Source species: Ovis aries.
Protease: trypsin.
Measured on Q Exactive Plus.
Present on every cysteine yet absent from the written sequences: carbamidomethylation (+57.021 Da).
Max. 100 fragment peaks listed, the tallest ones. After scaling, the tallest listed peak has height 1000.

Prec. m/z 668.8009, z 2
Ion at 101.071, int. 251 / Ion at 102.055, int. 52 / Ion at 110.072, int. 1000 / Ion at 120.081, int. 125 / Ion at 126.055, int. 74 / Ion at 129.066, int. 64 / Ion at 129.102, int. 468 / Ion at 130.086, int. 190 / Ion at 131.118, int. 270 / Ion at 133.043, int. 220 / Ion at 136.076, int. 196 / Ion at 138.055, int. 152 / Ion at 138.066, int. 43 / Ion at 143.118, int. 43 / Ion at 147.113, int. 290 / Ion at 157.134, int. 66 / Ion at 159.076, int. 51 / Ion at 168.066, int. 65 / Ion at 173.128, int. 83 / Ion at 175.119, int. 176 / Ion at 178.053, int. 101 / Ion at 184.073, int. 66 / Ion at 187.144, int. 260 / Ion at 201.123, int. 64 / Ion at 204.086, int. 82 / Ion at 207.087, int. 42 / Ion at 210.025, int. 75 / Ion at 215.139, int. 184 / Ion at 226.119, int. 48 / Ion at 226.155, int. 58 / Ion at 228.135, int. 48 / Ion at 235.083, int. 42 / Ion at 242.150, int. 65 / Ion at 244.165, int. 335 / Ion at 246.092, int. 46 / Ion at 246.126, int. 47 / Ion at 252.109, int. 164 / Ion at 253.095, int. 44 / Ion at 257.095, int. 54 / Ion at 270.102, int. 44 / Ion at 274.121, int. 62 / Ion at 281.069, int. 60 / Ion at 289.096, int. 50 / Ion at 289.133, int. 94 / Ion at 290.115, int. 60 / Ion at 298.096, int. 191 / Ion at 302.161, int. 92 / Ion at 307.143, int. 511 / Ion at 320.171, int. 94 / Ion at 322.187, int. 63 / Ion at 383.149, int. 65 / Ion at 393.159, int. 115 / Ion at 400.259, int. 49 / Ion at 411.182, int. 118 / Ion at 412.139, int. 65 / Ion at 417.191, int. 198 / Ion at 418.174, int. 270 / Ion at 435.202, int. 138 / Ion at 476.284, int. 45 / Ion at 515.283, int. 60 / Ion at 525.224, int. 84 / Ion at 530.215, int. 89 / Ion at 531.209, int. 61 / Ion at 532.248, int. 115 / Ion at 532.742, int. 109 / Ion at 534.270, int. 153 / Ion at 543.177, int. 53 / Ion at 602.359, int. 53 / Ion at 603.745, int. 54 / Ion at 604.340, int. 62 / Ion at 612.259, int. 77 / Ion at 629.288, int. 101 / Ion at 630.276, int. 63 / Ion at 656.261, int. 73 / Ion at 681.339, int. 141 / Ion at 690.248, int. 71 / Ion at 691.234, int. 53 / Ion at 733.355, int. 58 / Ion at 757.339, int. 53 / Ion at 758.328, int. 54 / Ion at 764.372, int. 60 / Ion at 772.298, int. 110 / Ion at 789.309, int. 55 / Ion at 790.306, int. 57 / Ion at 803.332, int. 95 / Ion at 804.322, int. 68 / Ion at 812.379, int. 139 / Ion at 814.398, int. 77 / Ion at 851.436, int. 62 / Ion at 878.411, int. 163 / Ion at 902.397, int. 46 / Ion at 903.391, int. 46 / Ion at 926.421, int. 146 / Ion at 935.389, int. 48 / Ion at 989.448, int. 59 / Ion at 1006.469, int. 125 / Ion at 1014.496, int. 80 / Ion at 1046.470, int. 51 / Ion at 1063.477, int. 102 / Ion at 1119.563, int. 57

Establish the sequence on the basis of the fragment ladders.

The neutral mass calculated from the precursor m/z 668.8009 and charge 2+ is 1335.587 Da.

y ladder, starting at 19.018 for water plus a proton, read from the C-terminus:
y1 147.113: +128.095 = K
y2 307.143: +160.030 = C(+57.02)
y3 435.202: +128.059 = Q
y4 534.270: +99.068 = V
y5 681.339: +147.069 = F
y6 812.379: +131.040 = M
y7 926.421: +114.042 = N
y8 1063.477: +137.056 = H
Gap from the last y ion to MH+: 273.12 = a gap that may be C(+57.02) + L/I, or S + W (this step gives no order)

b ladder from the N-terminus, baseline proton = 1.007:
b2 274.121: +273.114 = a gap that may be C(+57.02) + L/I, or S + W (this step gives no order)
b3 411.182: +137.061 = H
b4 525.224: +114.042 = N
b5 656.261: +131.037 = M
b6 803.332: +147.071 = F
b7 902.397: +99.065 = V
The gap from the last b ion to the whole peptide (MH+, less water) is 416.19, which corresponds to a stretch of undetermined residues

Putting the steps together: (273.114 Da)HNMFVQCK. This is not a full sequence.

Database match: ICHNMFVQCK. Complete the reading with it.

273.114 = IC(+57.02) (calculated 273.115)
Its calculated mass is 1335.589 Da, and the precursor gives 1335.587.

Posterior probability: 99%
Peak labels:
147.113	y(1)
307.143	y(2)
435.202	y(3)
534.270	y(4)
681.339	y(5)
812.379	y(6)
926.421	y(7)
1063.477	y(8)
532.248	y(8)(2+)
612.259	y(9)(2+)
274.121	b(2)
411.182	b(3)
525.224	b(4)
656.261	b(5)
803.332	b(6)
902.397	b(7)
129.102	y(1)-18
130.086	y(1)-17
289.133	y(2)-18
290.115	y(2)-17
417.191	y(3)-18
418.174	y(3)-17
603.745	y(9)-17(2+)
246.126	a(2)
383.149	int HNM
393.159	int NMF
412.139	int CHN
530.215	int HNMF
543.177	int CHNM
101.071	immonium Q
110.072	immonium H
120.081	immonium F
133.043	immonium C(cam)